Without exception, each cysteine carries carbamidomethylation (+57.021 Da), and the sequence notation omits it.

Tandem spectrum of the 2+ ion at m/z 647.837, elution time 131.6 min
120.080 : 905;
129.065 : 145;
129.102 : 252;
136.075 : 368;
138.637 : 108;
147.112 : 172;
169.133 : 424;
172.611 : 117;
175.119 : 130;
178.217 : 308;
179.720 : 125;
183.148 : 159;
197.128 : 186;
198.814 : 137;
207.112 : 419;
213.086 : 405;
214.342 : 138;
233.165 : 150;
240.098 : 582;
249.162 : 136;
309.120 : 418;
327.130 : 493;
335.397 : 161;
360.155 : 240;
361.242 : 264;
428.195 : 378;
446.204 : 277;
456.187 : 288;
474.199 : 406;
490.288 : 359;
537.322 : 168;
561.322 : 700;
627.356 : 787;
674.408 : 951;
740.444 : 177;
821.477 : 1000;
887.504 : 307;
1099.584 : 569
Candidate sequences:
#1 [Gln->pyro-Glu]-QQSFFLAETLK (confident)
Monoisotopic mass: 1293.6605 Da
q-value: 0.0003
Neutral mass: 1293.659 Da
Ions assigned: 120.080 immonium F, 129.102 y(1)-H2O, 147.112 y(1), 240.098 b(2), 309.120 b(3)-H2O, 327.130 b(3), 361.242 y(3), 446.204 a(4), 456.187 b(4)-H2O, 474.199 b(4), 490.288 y(4), 561.322 y(5), 674.408 y(6), 821.477 y(7)

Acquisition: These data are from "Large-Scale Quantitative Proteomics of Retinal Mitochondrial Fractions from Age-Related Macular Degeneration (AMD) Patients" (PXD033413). Sample origin: Homo sapiens. Conditions of this sample: material: retinal pigment epithelium, organelle-enriched fraction; clinical group: early AMD (Minnesota Grading System stage 2). The peptides result from digestion with trypsin. Instrument of acquisition: Orbitrap Fusion Lumos.